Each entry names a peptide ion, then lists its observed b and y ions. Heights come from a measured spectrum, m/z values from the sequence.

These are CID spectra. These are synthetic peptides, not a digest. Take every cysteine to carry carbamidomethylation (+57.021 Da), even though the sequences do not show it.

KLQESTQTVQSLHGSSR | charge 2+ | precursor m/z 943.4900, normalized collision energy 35
#1 349.18;4 "y3"
#2 370.24;2 "b3"
#3 406.20;42 "y4"
#4 436.22;1 "y8²⁺"
#5 458.74;1 "b8²⁺"
#6 485.76;1 "y9²⁺"
#7 499.29;6 "b4"
#8 508.27;1 "b9²⁺"
#9 536.28;1 "y10²⁺"
#10 543.26;63 "y5"
#11 572.30;1 "b10²⁺"
#12 586.32;3 "b5"
#13 600.31;1 "y11²⁺"
#14 650.83;1 "y12²⁺"
#15 656.35;23 "y6"
#16 672.36;1 "b12²⁺"
#17 687.37;5 "b6"
#18 694.35;5 "y13²⁺"
#19 743.38;65 "y7"
#20 758.87;4 "y14²⁺"
#21 769.40;2 "b14²⁺"
#22 812.92;2 "b15²⁺"
#23 815.43;32 "b7"
#24 822.90;20 "y15²⁺"
#25 856.43;3 "b16²⁺"
#26 871.44;100 "y8"
#27 879.44;54 "y16²⁺"
#28 916.47;18 "b8"
#29 970.51;39 "y9"
#30 1015.54;24 "b9"
#31 1071.55;63 "y10"
#32 1143.60;25 "b10"
#33 1199.61;30 "y11"
#34 1230.63;7 "b11"
#35 1300.66;33 "y12"
#36 1343.72;31 "b12"
#37 1387.69;55 "y13"
#38 1480.78;35 "b13"
#39 1516.73;29 "y14"
#40 1537.80;6 "b14"
#41 1624.83;2 "b15"
#42 1644.79;5 "y15"
#43 1711.86;6 "b16"
#44 1757.88;3 "y16"

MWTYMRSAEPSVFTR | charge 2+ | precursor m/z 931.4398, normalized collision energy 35
#1 276.17;1 "y2"
#2 318.13;3 "b2"
#3 418.22;1 "y7²⁺"
#4 419.17;3 "b3"
#5 423.24;3 "y3"
#6 453.74;1 "y8²⁺"
#7 497.25;1 "y9²⁺"
#8 514.23;1 "b8²⁺"
#9 522.30;3 "y4"
#10 575.30;1 "y10²⁺"
#11 578.75;1 "b9²⁺"
#12 582.24;1 "b4"
#13 609.34;2 "y5"
#14 627.28;1 "b10²⁺"
#15 640.82;2 "y11²⁺"
#16 670.79;2 "b11²⁺"
#17 706.39;96 "y6"
#18 713.28;2 "b5"
#19 720.33;2 "b12²⁺"
#20 722.36;4 "y12²⁺"
#21 772.88;3 "y13²⁺"
#22 793.86;3 "b13²⁺"
#23 835.43;10 "y7"
#24 844.38;1 "b14²⁺"
#25 865.92;5 "y14²⁺"
#26 869.38;13 "b6"
#27 906.47;10 "y8"
#28 956.41;3 "b7"
#29 993.50;30 "y9"
#30 1027.45;8 "b8"
#31 1149.60;2 "y10"
#32 1156.49;100 "b9"
#33 1253.54;3 "b10"
#34 1280.64;1 "y11"
#35 1340.58;4 "b11"
#36 1439.64;12 "b12"
#37 1544.75;1 "y13"
#38 1586.71;4 "b13"
#39 1687.76;8 "b14"

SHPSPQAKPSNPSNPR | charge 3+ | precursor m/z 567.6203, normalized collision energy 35
#1 175.12;1 "y1"
#2 225.10;21 "b2"
#3 272.17;1 "y2"
#4 285.65;1 "y5²⁺"
#5 317.65;1 "b6²⁺"
#6 322.15;1 "b3"
#7 342.67;1 "y6²⁺"
#8 353.17;1 "b7²⁺"
#9 386.19;1 "y7²⁺"
#10 386.21;1 "y3"
#11 409.18;1 "b4"
#12 417.22;1 "b8²⁺"
#13 434.72;3 "y8²⁺"
#14 465.74;1 "b9²⁺"
#15 473.25;1 "y4"
#16 498.76;1 "y9²⁺"
#17 506.24;1 "b5"
#18 509.26;1 "b10²⁺"
#19 534.28;1 "y10²⁺"
#20 570.30;1 "y5"
#21 598.31;1 "y11²⁺"
#22 614.81;1 "b12²⁺"
#23 634.29;1 "b6"
#24 646.84;6 "y12²⁺"
#25 658.32;1 "b13²⁺"
#26 684.34;1 "y6"
#27 690.35;3 "y13²⁺"
#28 705.33;3 "b7"
#29 715.34;1 "b14²⁺"
#30 738.88;100 "y14²⁺"
#31 763.87;1 "b15²⁺"
#32 771.37;1 "y7"
#33 807.41;1 "y15²⁺"
#34 833.43;1 "b8"
#35 868.43;8 "y8"
#36 930.48;1 "b9"
#37 996.52;1 "y9"
#38 1017.51;1 "b10"
#39 1067.56;1 "y10"
#40 1131.55;1 "b11"
#41 1195.62;1 "y11"

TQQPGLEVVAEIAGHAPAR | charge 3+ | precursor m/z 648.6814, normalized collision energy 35
#1 230.11;12 "b2"
#2 246.16;1 "y2"
#3 276.16;1 "y5²⁺"
#4 340.19;2 "y7²⁺"
#5 343.21;1 "y3"
#6 358.17;7 "b3"
#7 396.73;1 "y8²⁺"
#8 414.25;2 "y4"
#9 455.22;1 "b4"
#10 461.25;1 "y9²⁺"
#11 496.77;1 "y10²⁺"
#12 512.25;1 "b5"
#13 546.30;3 "y11²⁺"
#14 551.30;1 "y5"
#15 595.84;2 "y12²⁺"
#16 608.33;3 "y6"
#17 625.33;2 "b6"
#18 660.36;2 "y13²⁺"
#19 679.36;2 "y7"
#20 745.41;6 "y15²⁺"
#21 754.37;1 "b7"
#22 765.90;2 "b15²⁺"
#23 792.45;2 "y8"
#24 793.94;100 "y16²⁺"
#25 801.42;2 "b16²⁺"
#26 849.94;23 "b17²⁺"
#27 853.44;1 "b8"
#28 857.97;78 "y17²⁺"
#29 885.46;1 "b18²⁺"
#30 921.49;1 "y9"
#31 952.51;1 "b9"
#32 992.53;1 "y10"
#33 1023.55;1 "b10"
#34 1091.60;1 "y11"
#35 1152.59;1 "b11"
#36 1393.73;1 "b14"

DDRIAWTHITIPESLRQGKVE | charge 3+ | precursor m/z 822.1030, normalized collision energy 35
#1 231.06;1 "b2"
#2 247.13;1 "y2"
#3 286.15;1 "b5²⁺"
#4 375.22;1 "y3"
#5 379.19;1 "b6²⁺"
#6 387.16;1 "b3"
#7 415.25;1 "y7²⁺"
#8 429.71;1 "b7²⁺"
#9 432.25;2 "y4"
#10 458.76;2 "y8²⁺"
#11 498.24;22 "b8²⁺"
#12 500.25;2 "b4"
#13 523.29;1 "y9²⁺"
#14 554.78;15 "b9²⁺"
#15 560.30;1 "y5"
#16 571.81;13 "y10²⁺"
#17 605.30;41 "b10²⁺"
#18 628.35;4 "y11²⁺"
#19 661.85;23 "b11²⁺"
#20 678.88;2 "y12²⁺"
#21 710.37;3 "b12²⁺"
#22 716.40;4 "y6"
#23 735.42;14 "y13²⁺"
#24 757.36;8 "b6"
#25 803.95;5 "y14²⁺"
#26 829.49;3 "y7"
#27 854.47;1 "y15²⁺"
#28 858.41;12 "b7"
#29 874.95;1 "b15²⁺"
#30 916.52;6 "y8"
#31 947.51;2 "y16²⁺"
#32 953.00;6 "b16²⁺"
#33 983.03;2 "y17²⁺"
#34 995.47;15 "b8"
#35 1017.03;1 "b17²⁺"
#36 1039.57;4 "y18²⁺"
#37 1045.54;6 "b18²⁺"
#38 1045.56;6 "y9"
#39 1108.55;3 "b9"
#40 1109.59;12 "b19²⁺"
#41 1117.62;1 "y19²⁺"
#42 1142.62;100 "y10"
#43 1209.60;2 "b10"
#44 1255.70;7 "y11"
#45 1322.69;5 "b11"
#46 1356.75;12 "y12"
#47 1469.83;2 "y13"
#48 1548.78;1 "b13"
#49 1606.89;1 "y14"
#50 1748.90;1 "b15"

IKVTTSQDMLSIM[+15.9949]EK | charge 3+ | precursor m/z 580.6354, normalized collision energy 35
#1 171.13;1 "b3²⁺"
#2 212.10;1 "y3²⁺"
#3 242.19;8 "b2"
#4 272.18;2 "b5²⁺"
#5 276.16;3 "y2"
#6 312.16;6 "y5²⁺"
#7 341.25;3 "b3"
#8 368.70;12 "y6²⁺"
#9 379.72;4 "b7²⁺"
#10 423.19;15 "y3"
#11 434.22;8 "y7²⁺"
#12 437.24;10 "b8²⁺"
#13 442.30;6 "b4"
#14 491.73;3 "y8²⁺"
#15 502.76;20 "b9²⁺"
#16 536.27;31 "y4"
#17 543.35;10 "b5"
#18 555.76;5 "y9²⁺"
#19 559.30;32 "b10²⁺"
#20 599.28;4 "y10²⁺"
#21 602.82;9 "b11²⁺"
#22 623.31;100 "y5"
#23 630.38;6 "b6"
#24 649.80;10 "y11²⁺"
#25 659.36;6 "b12²⁺"
#26 700.33;4 "y12²⁺"
#27 732.88;3 "b13²⁺"
#28 736.39;55 "y6"
#29 749.86;18 "y13²⁺"
#30 758.44;7 "b7"
#31 797.40;5 "b14²⁺"
#32 813.91;4 "y14²⁺"
#33 867.43;8 "y7"
#34 873.47;12 "b8"
#35 982.46;8 "y8"
#36 1004.51;12 "b9"
#37 1110.52;1 "y9"
#38 1117.59;2 "b10"
#39 1298.60;1 "y11"

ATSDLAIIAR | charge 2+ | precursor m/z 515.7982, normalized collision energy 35
#1 173.09;14 "b2"
#2 175.12;9 "y1"
#3 246.16;39 "y2"
#4 260.12;1 "b3"
#5 272.18;1 "y5²⁺"
#6 328.73;1 "y6²⁺"
#7 359.24;84 "y3"
#8 375.15;10 "b4"
#9 386.24;1 "y7²⁺"
#10 429.76;9 "y8²⁺"
#11 472.32;85 "y4"
#12 480.28;8 "y9²⁺"
#13 488.24;50 "b5"
#14 543.36;100 "y5"
#15 559.27;42 "b6"
#16 656.45;21 "y6"
#17 672.36;44 "b7"
#18 771.47;14 "y7"
#19 785.44;28 "b8"
#20 856.48;10 "b9"
#21 858.50;74 "y8"
#22 959.55;1 "y9"

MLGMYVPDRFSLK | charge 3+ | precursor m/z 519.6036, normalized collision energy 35
#1 147.11;1 "y1"
#2 174.12;1 "y3²⁺"
#3 245.13;6 "b2"
#4 260.20;1 "y2"
#5 302.15;1 "b3"
#6 325.70;1 "y5²⁺"
#7 347.23;1 "y3"
#8 383.22;1 "y6²⁺"
#9 431.74;1 "y7²⁺"
#10 433.19;1 "b4"
#11 481.28;1 "y8²⁺"
#12 494.30;1 "y4"
#13 532.26;1 "b9²⁺"
#14 562.81;4 "y9²⁺"
#15 596.26;1 "b5"
#16 605.79;1 "b10²⁺"
#17 628.33;2 "y10²⁺"
#18 649.31;2 "b11²⁺"
#19 650.40;1 "y5"
#20 656.84;100 "y11²⁺"
#21 695.33;1 "b6"
#22 705.85;1 "b12²⁺"
#23 713.38;18 "y12²⁺"
#24 765.43;1 "y6"
#25 792.38;1 "b7"
#26 862.48;1 "y7"
#27 907.41;1 "b8"
#28 961.55;1 "y8"
#29 1124.61;1 "y9"
#30 1297.61;1 "b11"

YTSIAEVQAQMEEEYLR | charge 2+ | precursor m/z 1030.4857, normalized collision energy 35
#1 288.20;1 "y2"
#2 352.15;1 "b3"
#3 451.27;17 "y3"
#4 465.23;4 "b4"
#5 536.27;5 "b5"
#6 549.25;1 "y8²⁺"
#7 580.31;20 "y4"
#8 665.31;6 "b6"
#9 698.33;1 "y11²⁺"
#10 709.35;26 "y5"
#11 762.85;1 "y12²⁺"
#12 764.38;10 "b7"
#13 798.37;3 "y13²⁺"
#14 838.39;34 "y6"
#15 892.44;16 "b8"
#16 898.43;7 "y15²⁺"
#17 948.95;1 "y16²⁺"
#18 963.48;16 "b9"
#19 969.43;55 "y7"
#20 1091.54;10 "b10"
#21 1097.49;50 "y8"
#22 1168.53;90 "y9"
#23 1222.58;12 "b11"
#24 1296.59;100 "y10"
#25 1351.62;9 "b12"
#26 1395.66;43 "y11"
#27 1480.66;6 "b13"
#28 1524.70;27 "y12"
#29 1595.74;25 "y13"
#30 1609.71;5 "b14"
#31 1708.82;1 "y14"
#32 1772.77;4 "b15"
#33 1795.85;1 "y15"
#34 1885.85;4 "b16"
#35 1896.90;1 "y16"

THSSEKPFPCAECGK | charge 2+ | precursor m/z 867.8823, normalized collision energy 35
#1 326.15;8 "b3"
#2 364.16;10 "y3"
#3 384.19;1 "b7²⁺"
#4 411.17;1 "y7²⁺"
#5 413.18;3 "b4"
#6 484.70;1 "y8²⁺"
#7 493.21;4 "y4"
#8 506.25;4 "b9²⁺"
#9 533.23;1 "y9²⁺"
#10 542.22;23 "b5"
#11 564.24;11 "y5"
#12 586.26;1 "b10²⁺"
#13 597.28;3 "y10²⁺"
#14 621.78;1 "b11²⁺"
#15 661.80;1 "y11²⁺"
#16 670.32;23 "b6"
#17 686.30;3 "b12²⁺"
#18 705.31;3 "y12²⁺"
#19 724.28;3 "y6"
#20 748.83;39 "y13²⁺"
#21 766.32;7 "b13²⁺"
#22 767.37;2 "b7"
#23 794.83;9 "b14²⁺"
#24 817.36;12 "y14²⁺"
#25 821.33;52 "y7"
#26 914.44;31 "b8"
#27 968.40;4 "y8"
#28 1011.49;1 "b9"
#29 1065.45;100 "y9"
#30 1171.52;5 "b10"
#31 1193.54;22 "y10"
#32 1242.56;7 "b11"
#33 1322.59;4 "y11"
#34 1371.60;13 "b12"
#35 1409.62;13 "y12"
#36 1496.65;20 "y13"
#37 1531.63;2 "b13"

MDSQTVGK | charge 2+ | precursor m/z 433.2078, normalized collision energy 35
#1 147.11;7 "y1"
#2 204.13;19 "y2"
#3 247.07;49 "b2"
#4 266.66;3 "y5²⁺"
#5 303.20;9 "y3"
#6 310.17;4 "y6²⁺"
#7 334.11;7 "b3"
#8 404.25;21 "y4"
#9 462.17;5 "b4"
#10 532.31;10 "y5"
#11 563.21;8 "b5"
#12 619.34;100 "y6"
#13 662.28;7 "b6"
#14 719.30;2 "b7"
#15 734.37;72 "y7"

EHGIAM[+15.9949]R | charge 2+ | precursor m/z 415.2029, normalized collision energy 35
#1 175.12;13 "y1"
#2 219.11;2 "b4²⁺"
#3 267.11;26 "b2"
#4 282.15;4 "y5²⁺"
#5 322.15;6 "y2"
#6 324.13;3 "b3"
#7 328.15;2 "b6²⁺"
#8 350.68;20 "y6²⁺"
#9 393.19;68 "y3"
#10 437.21;6 "b4"
#11 506.28;17 "y4"
#12 508.25;7 "b5"
#13 563.30;100 "y5"
#14 655.29;3 "b6"

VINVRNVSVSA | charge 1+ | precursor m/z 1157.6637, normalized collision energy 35
#1 327.20;6 "b3"
#2 363.19;1 "y4"
#3 426.27;13 "b4"
#4 462.26;1 "y5"
#5 576.30;2 "y6"
#6 582.37;67 "b5"
#7 696.42;42 "b6"
#8 732.40;20 "y7"
#9 795.48;22 "b7"
#10 831.47;40 "y8"
#11 882.52;23 "b8"
#12 945.51;16 "y9"
#13 981.58;47 "b9"
#14 1058.60;5 "y10"
#15 1068.62;100 "b10"

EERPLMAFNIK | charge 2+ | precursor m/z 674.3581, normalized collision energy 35
#1 259.09;1 "b2"
#2 260.20;6 "y2"
#3 296.68;1 "y5²⁺"
#4 313.17;1 "b5²⁺"
#5 362.20;1 "y6²⁺"
#6 374.24;5 "y3"
#7 378.69;1 "b6²⁺"
#8 414.21;3 "b7²⁺"
#9 415.19;11 "b3"
#10 467.26;1 "y8²⁺"
#11 487.74;6 "b8²⁺"
#12 512.25;1 "b4"
#13 521.31;7 "y4"
#14 545.32;32 "y9²⁺"
#15 592.35;14 "y5"
#16 601.31;16 "b10²⁺"
#17 609.84;100 "y10²⁺"
#18 625.33;5 "b5"
#19 723.39;5 "y6"
#20 756.37;14 "b6"
#21 827.41;23 "b7"
#22 836.47;1 "y7"
#23 933.52;25 "y8"
#24 974.48;23 "b8"
#25 1088.52;45 "b9"
#26 1089.62;14 "y9"
#27 1201.60;31 "b10"
#28 1218.67;1 "y10"